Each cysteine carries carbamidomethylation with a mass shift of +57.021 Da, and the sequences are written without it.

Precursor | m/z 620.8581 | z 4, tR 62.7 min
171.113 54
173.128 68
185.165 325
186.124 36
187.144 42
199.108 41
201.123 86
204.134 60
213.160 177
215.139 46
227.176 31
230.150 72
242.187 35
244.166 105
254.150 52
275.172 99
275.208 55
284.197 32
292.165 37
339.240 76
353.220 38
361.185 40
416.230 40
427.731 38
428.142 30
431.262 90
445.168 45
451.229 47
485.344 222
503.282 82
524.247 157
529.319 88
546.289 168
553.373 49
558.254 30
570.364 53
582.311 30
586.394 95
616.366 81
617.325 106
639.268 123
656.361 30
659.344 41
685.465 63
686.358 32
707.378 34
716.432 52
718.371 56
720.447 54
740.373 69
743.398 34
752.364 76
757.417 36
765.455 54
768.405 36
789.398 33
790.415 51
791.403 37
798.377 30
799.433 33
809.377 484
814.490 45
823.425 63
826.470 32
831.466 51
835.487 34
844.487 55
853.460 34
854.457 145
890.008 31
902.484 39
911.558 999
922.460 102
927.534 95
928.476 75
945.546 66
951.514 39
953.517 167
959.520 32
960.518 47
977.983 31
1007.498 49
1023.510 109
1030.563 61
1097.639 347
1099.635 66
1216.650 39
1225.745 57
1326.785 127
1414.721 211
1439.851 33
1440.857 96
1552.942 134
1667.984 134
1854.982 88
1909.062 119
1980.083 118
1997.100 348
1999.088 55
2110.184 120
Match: LVASLSNQDILTKWPEVTPLKK
Estimated probability: 99%
Explained intensity: 48%
Bonds covered: 16 of 21
Species: Candida albicans
Ions assigned: y8 at 911.558, y17 at 1997.100, y9 at 1097.639, a2 at 185.165, y4 at 485.344, b2 at 213.160, y14 at 1667.984, y13 at 1552.942, y11 at 1326.785, y18 at 2110.184, y17-NH3 at 1980.083, y5 at 586.394, internal SL at 201.123, precursor-H2O++++ at 616.366, internal PLK at 339.240, b9 at 928.476, internal TK at 230.150, internal SL-CO at 173.128, y6 at 685.465, y10 at 1225.745, y2 at 275.208, internal VA at 171.113, y12++ at 720.447, internal LT at 215.139, y7 at 814.490, internal SNQD at 445.168, internal LT-CO at 187.144, internal TP at 199.108, internal TKW at 416.230, b4-H2O at 353.220, internal LK at 242.187, y12 at 1439.851, b3 at 284.197, y15-NH3++ at 890.008, internal IL at 227.176

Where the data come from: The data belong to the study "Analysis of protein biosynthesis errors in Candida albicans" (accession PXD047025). The sample material stems from Candida albicans. The enzyme used for digestion was trypsin. Data acquired on Q Exactive.